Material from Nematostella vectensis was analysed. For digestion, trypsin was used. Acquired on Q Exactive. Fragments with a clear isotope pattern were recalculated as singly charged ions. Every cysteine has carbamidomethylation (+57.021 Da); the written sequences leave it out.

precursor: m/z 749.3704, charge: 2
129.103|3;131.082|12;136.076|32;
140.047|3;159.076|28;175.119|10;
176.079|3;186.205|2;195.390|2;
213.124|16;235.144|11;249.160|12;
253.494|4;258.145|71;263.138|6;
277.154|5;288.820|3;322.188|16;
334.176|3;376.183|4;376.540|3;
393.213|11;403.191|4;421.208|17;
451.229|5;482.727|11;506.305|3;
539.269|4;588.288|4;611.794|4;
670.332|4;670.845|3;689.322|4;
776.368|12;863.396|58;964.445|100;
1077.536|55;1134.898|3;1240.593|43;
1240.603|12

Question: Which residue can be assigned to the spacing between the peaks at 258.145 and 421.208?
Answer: For a gap of 163.063, the match is tyrosine (Y), with residue mass 163.063.

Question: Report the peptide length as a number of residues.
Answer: 13 residues in total.

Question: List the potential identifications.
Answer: SAVYLTSSTHEFR
How sure: near certain
Runners-up: none found

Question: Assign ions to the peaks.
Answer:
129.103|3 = n/a;131.082|12 = a2;136.076|32 = imm Y;
140.047|3 = n/a;159.076|28 = b2;175.119|10 = y1;
176.079|3 = n/a;186.205|2 = n/a;195.390|2 = n/a;
213.124|16 = n/a;235.144|11 = int(VY-CO);249.160|12 = int(YL-CO);
253.494|4 = n/a;258.145|71 = b3;263.138|6 = int(VY);
277.154|5 = int(YL);288.820|3 = n/a;322.188|16 = y2;
334.176|3 = int(AVY);376.183|4 = n/a;376.540|3 = n/a;
393.213|11 = a4;403.191|4 = n/a;421.208|17 = b4;
451.229|5 = y3;482.727|11 = y8 2+;506.305|3 = n/a;
539.269|4 = y9 2+;588.288|4 = y4;611.794|4 = y10-H2O 2+;
670.332|4 = y11 2+;670.845|3 = n/a;689.322|4 = n/a;
776.368|12 = y6;863.396|58 = y7;964.445|100 = y8;
1077.536|55 = y9;1134.898|3 = n/a;1240.593|43 = y10;
1240.603|12 = n/a

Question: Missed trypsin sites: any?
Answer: No site was missed.

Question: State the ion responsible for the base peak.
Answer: Peak at m/z 964.445, assigned y8: the last 8 residues (TSSTHEFR), charge 1+.

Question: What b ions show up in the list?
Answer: b2, b3 and b4.